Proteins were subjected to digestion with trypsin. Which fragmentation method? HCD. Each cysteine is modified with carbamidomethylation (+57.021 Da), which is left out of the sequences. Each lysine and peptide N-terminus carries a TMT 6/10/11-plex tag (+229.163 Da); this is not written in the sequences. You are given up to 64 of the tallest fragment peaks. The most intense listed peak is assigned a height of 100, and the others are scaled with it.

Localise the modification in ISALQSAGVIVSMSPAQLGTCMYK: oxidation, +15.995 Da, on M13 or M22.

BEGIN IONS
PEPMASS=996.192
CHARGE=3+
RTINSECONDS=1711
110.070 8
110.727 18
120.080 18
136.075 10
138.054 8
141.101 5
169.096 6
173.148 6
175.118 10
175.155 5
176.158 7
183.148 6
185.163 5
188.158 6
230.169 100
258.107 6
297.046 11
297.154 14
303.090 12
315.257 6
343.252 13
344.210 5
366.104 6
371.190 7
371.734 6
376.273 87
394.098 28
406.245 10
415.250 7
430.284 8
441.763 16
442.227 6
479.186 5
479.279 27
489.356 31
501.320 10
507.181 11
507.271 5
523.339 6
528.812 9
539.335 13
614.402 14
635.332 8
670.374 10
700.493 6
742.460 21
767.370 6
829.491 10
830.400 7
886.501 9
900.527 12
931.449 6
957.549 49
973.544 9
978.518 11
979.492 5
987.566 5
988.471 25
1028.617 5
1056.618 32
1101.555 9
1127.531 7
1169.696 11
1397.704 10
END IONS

Checked against y3 at 670.374, y6 at 988.471 and y10 at 1397.704: M13 fits, no fit for M22. The modification resides on M13; written in full, ISALQSAGVIVSM[Oxidation]SPAQLGTCMYK.

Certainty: 99%
Annotation: 136.075 -> Y immonium; 141.101 -> internal PA-CO; 169.096 -> internal PA; 230.169 -> cleaved tag; 297.154 -> internal PAQ; 315.257 -> a1; 343.252 -> b1; 376.273 -> y1; 430.284 -> b2; 501.320 -> b3; 539.335 -> y2; 614.402 -> b4; 670.374 -> y3; 742.460 -> b5; 829.491 -> b6; 830.400 -> y4; 900.527 -> b7; 931.449 -> y5; 957.549 -> b8; 988.471 -> y6; 1028.617 -> a9; 1056.618 -> b9; 1101.555 -> y7; 1169.696 -> b10; 1397.704 -> y10